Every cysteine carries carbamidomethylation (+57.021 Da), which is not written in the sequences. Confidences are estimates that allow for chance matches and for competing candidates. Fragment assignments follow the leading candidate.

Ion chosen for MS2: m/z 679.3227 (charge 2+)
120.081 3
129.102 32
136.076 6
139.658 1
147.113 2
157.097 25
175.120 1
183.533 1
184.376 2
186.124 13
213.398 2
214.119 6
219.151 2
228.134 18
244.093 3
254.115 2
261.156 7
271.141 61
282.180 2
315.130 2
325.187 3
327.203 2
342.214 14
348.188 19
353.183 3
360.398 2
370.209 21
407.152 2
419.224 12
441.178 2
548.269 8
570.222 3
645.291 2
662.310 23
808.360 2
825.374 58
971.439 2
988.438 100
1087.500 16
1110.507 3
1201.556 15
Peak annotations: 129.10 = a1, 136.08 = Y immonium, 147.11 = y1, 157.10 = b1, 186.12 = y2-H2O, 214.12 = internal-NV, 244.09 = internal-NE, 254.12 = b2-NH3, 261.16 = y3, 271.14 = b2, 315.13 = internal-NEA, 342.21 = a3, 348.19 = y4, 353.18 = b3-NH3, 370.21 = b3, 419.22 = y5, 441.18 = internal-YYN, 548.27 = y6, 570.22 = internal-YYNE, 645.29 = y7-NH3, 662.31 = y7, 825.37 = y8, 988.44 = y9, 1087.50 = y10, 1201.56 = y11
Hits:
  (+43.01)-INVYYNEASGGK, 70%
Measured neutral mass: 1356.631 Da

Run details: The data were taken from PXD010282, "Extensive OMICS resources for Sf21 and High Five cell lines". Species in the dataset: Spodoptera frugiperda and Trichoplusia ni. Sample details: strain: High Five; material: cells; extract: tryptic peptides, high pH reversed-phase prefractionated; method: MaxQuant Andromeda peak list, HCD FTMS. Digestion enzyme: trypsin. Note that fragments of known charge are reported as if singly charged.